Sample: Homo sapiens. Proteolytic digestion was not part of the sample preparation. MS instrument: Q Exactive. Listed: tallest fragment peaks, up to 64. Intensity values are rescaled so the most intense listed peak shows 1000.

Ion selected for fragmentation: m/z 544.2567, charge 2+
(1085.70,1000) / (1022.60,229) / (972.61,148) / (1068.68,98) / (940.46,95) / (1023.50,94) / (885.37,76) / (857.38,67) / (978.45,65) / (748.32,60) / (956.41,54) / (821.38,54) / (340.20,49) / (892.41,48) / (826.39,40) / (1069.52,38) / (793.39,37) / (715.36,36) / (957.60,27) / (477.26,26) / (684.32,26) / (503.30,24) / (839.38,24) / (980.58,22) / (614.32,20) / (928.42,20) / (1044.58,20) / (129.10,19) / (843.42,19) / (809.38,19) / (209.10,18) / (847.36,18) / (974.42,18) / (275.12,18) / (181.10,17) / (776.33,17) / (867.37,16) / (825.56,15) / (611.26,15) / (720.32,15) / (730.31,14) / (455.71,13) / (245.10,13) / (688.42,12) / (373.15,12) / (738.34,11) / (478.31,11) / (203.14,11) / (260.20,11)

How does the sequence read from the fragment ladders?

The neutral mass calculated from the precursor m/z 544.2567 and charge 2+ is 1086.499 Da.

Beginning at water plus a proton (19.018), read the y ions from the C-terminus:
y2 203.14: +184.12 = a gap (could be A + L/I, in either order)
y3 340.20: +137.06 = H
y4 477.26: +137.06 = H
y5 614.32: +137.06 = H
y6 715.36: +101.04 = T
y7 843.42: +128.06 = Q
Remaining mass between the last y ion and MH+: 244.09 = a gap (could be D + E, or M(+15.99) + P, in either order)

The b ladder begins at 1.007 (a proton) and is read from the N-terminus:
b2 245.10: +244.09 = a gap (could be M(+15.99) + P, in either order)
b3 373.15: +128.05 = Q
b5 611.26: +238.11 = a gap (could be H + T, in either order)
b6 748.32: +137.06 = H
b7 885.37: +137.05 = H
b8 956.41: +71.04 = A
Last b ion to MH+ minus water: 113.09 = L/I

Sequence with mass gaps: [244.09 Da]QTHHHAL. Any L could be I.

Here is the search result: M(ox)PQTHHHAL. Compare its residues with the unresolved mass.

M(ox)P weighs 244.088, for the gap of 244.09.
Peptide mass: 1086.503 Da (calculated).

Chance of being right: 99%
Labelled peaks:
| m/z | ion |
|---|---|
| 203.14 | y2 |
| 340.20 | y3 |
| 477.26 | y4 |
| 614.32 | y5 |
| 715.36 | y6 |
| 843.42 | y7 |
| 245.10 | b2 |
| 373.15 | b3 |
| 611.26 | b5 |
| 748.32 | b6 |
| 885.37 | b7 |
| 956.41 | b8 |
| 826.39 | y7-NH3 |
| 181.10 | b2-CH4SO |
| 684.32 | b6-CH4SO |
| 730.31 | b6-H2O |
| 821.38 | b7-CH4SO |
| 867.37 | b7-H2O |
| 892.41 | b8-CH4SO |
| 720.32 | a6 |
| 857.38 | a7 |
| 928.42 | a8 |